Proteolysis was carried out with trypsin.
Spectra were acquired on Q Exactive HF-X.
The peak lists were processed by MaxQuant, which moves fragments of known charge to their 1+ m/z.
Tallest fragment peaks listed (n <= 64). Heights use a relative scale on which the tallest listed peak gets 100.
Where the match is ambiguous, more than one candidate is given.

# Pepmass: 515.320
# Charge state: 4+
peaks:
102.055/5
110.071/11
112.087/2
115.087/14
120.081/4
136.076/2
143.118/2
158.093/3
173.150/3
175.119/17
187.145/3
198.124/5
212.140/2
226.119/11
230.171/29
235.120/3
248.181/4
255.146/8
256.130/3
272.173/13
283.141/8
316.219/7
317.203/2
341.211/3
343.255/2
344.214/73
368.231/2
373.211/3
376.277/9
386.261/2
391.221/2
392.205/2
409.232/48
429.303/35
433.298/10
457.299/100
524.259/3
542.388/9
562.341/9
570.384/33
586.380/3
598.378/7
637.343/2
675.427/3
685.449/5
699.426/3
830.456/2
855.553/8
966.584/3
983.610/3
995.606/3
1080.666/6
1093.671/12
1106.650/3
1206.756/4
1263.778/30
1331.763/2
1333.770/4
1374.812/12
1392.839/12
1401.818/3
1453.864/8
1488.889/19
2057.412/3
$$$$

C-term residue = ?
Arginine, written R.

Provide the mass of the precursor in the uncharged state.
Result 2057.251 Da; calc: (m/z − 1.00728) × 4.

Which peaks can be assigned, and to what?
175.119 [y1]; 272.173 [y2]; 409.232 [y3]; 524.259 [y4]; 637.343 [y5]; 1093.671 [y7]; 1206.756 [y8]; 1263.778 [y9]; 1488.889 [y11]; 344.214 [b1]; 457.299 [b2]; 570.384 [b3]; 158.093 [y1-NH3]; 255.146 [y2-NH3]; 391.221 [y3-H2O]; 392.205 [y3-NH3]; 1374.812 [y10-NH3]; 316.219 [a1]; 429.303 [a2]; 542.388 [a3]; 198.124 [int. PQ-CO]; 226.119 [int. PQ]; 235.120 [int. HP]; 283.141 [int. PQG]; 586.380 [int. K[TMT6plex]LD]; 685.449 [int. VK[TMT6plex]LD]; 110.071 [Imm-H]; 112.087 [Imm-R-NH3]; 230.171 [cleaved tag]

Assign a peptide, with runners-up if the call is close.
[TMT6plex]-NLIPQGIVK[TMT6plex]LDHPR
Assignment confidence: confident, 99%